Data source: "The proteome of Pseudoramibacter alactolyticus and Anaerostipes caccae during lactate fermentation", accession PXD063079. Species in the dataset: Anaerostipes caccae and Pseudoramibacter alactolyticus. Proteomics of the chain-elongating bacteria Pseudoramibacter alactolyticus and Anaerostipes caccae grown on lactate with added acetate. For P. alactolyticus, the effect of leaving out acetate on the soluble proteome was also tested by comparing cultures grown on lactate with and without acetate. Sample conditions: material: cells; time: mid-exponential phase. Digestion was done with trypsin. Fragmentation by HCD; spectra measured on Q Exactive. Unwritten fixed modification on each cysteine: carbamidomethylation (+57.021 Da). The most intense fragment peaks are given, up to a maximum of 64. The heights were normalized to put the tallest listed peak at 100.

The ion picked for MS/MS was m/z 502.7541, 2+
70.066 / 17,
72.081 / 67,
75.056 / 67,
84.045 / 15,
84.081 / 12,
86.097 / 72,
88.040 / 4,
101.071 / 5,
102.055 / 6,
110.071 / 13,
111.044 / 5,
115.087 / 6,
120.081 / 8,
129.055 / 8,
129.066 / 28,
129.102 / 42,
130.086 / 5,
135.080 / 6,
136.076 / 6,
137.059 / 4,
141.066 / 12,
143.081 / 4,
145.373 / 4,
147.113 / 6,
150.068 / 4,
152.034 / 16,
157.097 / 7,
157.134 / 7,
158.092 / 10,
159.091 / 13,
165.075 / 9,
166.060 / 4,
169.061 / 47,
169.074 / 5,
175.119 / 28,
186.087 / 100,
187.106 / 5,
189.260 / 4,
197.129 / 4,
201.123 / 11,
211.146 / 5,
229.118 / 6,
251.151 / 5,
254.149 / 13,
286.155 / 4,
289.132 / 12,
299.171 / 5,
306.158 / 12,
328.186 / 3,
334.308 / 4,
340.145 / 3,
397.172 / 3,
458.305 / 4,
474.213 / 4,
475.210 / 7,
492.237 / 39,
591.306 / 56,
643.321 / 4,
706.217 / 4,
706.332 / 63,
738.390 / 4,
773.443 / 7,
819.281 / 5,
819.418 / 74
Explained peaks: 72.081 is V immonium; 84.045 is Q-NH3 immonium; 86.097 is L/I immonium; 88.040 is D immonium; 101.071 is Q immonium; 158.092 is a2; 159.091 is W immonium; 169.061 is b2-NH3; 175.119 is y1; 186.087 is b2; 201.123 is int. LD-CO; 229.118 is int. LD; 286.155 is int. VW; 289.132 is y2-NH3; 299.171 is b3; 306.158 is y2; 328.186 is int. LDV; 397.172 is b4-NH3; 475.210 is y3-NH3; 492.237 is y3; 591.306 is y4; 706.332 is y5; 819.418 is y6
Best hit: GQLDVWMR
Confidence: secure
Theoretical neutral mass: 1003.4909 Da
Precursor error: +2.7 ppm
Bond coverage: 6 of 7
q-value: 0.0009
Protein: DUF3862 domain-containing protein (HMP0721_0826, E6MFR5)
Observed mass: 1003.494 Da